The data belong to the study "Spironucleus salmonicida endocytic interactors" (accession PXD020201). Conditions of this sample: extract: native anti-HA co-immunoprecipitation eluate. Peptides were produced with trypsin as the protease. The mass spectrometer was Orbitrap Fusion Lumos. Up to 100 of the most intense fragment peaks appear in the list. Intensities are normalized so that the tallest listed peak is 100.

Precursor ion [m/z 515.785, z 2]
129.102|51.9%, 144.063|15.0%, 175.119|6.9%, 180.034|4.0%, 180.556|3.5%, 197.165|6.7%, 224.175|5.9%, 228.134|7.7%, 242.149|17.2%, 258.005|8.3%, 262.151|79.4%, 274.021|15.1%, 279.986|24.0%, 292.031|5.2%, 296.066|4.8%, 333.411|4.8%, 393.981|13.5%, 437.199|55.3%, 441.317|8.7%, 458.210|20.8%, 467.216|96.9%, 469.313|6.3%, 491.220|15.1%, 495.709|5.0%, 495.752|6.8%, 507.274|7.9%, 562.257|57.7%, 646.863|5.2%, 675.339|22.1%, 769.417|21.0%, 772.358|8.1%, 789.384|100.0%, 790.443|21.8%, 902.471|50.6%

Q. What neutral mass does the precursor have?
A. 1029.555 Da = 2 × (m/z − 1.00728).

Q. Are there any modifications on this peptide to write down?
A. No.

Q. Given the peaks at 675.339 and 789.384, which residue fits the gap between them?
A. gap=114.045; residue=asparagine (N); residue mass=114.043

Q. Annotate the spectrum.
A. 175.119 [y1+] | 262.151 [y2+] | 491.220 [y4+] | 562.257 [y5+] | 675.339 [y6+] | 789.384 [y7+] | 902.471 [y8+] | 469.313 [b4+] | 769.417 [b7+] | 772.358 [y7-NH3+] | 224.175 [b2-H2O+] | 441.317 [a4+] | 507.274 [p-NH3++] | 228.134 [int. LN]

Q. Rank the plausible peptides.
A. KLNIANDSR
Confidence in the match: confident

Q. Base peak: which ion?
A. Peak m/z 789.384 -> y7+: the last 7 residues (NIANDSR), charge 1+.